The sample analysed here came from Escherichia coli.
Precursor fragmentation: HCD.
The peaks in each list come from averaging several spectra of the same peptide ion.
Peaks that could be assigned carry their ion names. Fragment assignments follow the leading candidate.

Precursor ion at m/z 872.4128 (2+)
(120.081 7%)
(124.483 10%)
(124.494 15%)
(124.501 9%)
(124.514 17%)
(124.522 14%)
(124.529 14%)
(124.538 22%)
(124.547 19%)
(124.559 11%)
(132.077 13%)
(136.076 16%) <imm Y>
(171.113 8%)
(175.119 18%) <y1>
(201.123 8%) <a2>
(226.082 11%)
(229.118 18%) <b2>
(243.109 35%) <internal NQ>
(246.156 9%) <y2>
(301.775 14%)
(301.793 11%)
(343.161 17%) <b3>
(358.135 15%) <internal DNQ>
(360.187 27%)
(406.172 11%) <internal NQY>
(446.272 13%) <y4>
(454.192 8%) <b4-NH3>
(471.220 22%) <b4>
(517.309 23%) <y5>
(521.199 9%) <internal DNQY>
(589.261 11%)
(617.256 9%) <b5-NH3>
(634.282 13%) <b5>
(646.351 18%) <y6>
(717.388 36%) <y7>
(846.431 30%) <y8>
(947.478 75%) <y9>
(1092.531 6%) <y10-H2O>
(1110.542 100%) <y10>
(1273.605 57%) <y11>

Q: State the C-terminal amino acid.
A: Arginine, i.e. R.

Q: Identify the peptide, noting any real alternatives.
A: LDNQYYTEAEASLAR
ID confidence: 99%

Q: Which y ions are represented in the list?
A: y1, y2, y4, y5, y6, y7, y8, y9, y10 and y11.

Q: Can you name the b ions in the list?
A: b2, b3, b4 and b5.